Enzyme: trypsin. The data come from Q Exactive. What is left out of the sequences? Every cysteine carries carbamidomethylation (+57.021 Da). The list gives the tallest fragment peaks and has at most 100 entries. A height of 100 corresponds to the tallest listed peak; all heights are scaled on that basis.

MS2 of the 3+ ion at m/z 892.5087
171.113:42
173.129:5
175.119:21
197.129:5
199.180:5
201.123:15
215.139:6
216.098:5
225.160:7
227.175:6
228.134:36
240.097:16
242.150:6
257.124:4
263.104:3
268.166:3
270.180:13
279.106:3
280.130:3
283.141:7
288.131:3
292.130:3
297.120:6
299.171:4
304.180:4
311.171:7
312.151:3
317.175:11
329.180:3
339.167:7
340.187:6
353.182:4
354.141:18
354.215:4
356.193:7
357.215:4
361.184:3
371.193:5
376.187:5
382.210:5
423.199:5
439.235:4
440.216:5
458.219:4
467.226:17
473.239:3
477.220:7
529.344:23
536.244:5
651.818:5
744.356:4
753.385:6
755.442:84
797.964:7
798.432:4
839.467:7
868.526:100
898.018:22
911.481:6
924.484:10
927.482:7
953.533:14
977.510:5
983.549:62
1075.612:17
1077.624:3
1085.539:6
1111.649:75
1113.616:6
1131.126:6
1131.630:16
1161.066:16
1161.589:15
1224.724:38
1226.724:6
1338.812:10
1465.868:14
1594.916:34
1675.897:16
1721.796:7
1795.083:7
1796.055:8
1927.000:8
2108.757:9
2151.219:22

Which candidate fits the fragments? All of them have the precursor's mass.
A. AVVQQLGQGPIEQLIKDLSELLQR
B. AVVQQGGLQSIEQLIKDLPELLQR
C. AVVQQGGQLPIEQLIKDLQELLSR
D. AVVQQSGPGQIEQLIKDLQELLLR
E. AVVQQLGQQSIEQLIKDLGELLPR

AVVQQGGLQSIEQLIKDLPELLQR (B). b and y ion matches: 6 for A, 14 for B, 5 for C, 4 for D and 4 for E.

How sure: confident, 99%
Peak labels: 175.119 = y(1), 529.344 = y(4), 755.442 = y(6), 868.526 = y(7), 983.549 = y(8), 1111.649 = y(9), 1224.724 = y(10), 1465.868 = y(12), 1594.916 = y(13), 797.964 = y(13) 2+, 898.018 = y(15) 2+, 1075.612 = y(19) 2+, 171.113 = b(2), 270.180 = b(3), 953.533 = y(16)-NH3 2+, 1131.126 = y(20)-NH3 2+, 173.129 = int. SI-CO, 199.180 = int. LI-CO, 201.123 = int. SI, 216.098 = int. QS, 227.175 = int. LI, 228.134 = int. VQ, 242.150 = int. LQ, 257.124 = int. QQ, 299.171 = int. GLQ, 311.171 = int. LQS-H2O, 329.180 = int. LQS, 340.187 = int. LPE, 353.182 = int. IEQ-H2O, 356.193 = int. VQQ, 357.215 = int. IKD, 371.193 = int. IEQ